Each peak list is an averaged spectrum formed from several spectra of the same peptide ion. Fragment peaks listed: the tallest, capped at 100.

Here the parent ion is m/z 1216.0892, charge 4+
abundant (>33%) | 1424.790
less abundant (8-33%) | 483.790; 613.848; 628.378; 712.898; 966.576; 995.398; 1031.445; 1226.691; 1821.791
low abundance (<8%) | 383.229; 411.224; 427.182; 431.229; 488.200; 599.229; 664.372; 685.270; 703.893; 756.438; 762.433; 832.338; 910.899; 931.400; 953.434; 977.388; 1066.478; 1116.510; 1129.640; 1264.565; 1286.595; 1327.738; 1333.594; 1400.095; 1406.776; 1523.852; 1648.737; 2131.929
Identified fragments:
628.378: y6
756.438: y7 +Q
966.576: y9 +PL
483.790: y9++
1129.640: y10 +Y
1226.691: y11 +P
613.848: y11++
1327.738: y12 +T
664.372: y12++
1424.790: y13 +P
712.898: y13++
1523.852: y14 +V
762.433: y14++
685.270: b6
832.338: b7 +F
995.398: b8 +Y
1264.565: b21++
1406.776: y13-H2O
703.893: y13-H2O++
931.400: b8-CH4SO
977.388: b8-H2O
411.224: internal-PVDV
427.182: internal-DPVD
Putative IDs:
1. FMSTAM(+15.99)FYPC(+57.02)NYGYINHTLSLDGDPVDVLVPTPYPLQPGSVIR | 50%
2. FM(+15.99)STAMFYPC(+57.02)NYGYINHTLSLDGDPVDVLVPTPYPLQPGSVIR | 35%
Protein's organism: Escherichia coli

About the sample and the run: Sample organism: Escherichia coli. The fragments were produced by HCD.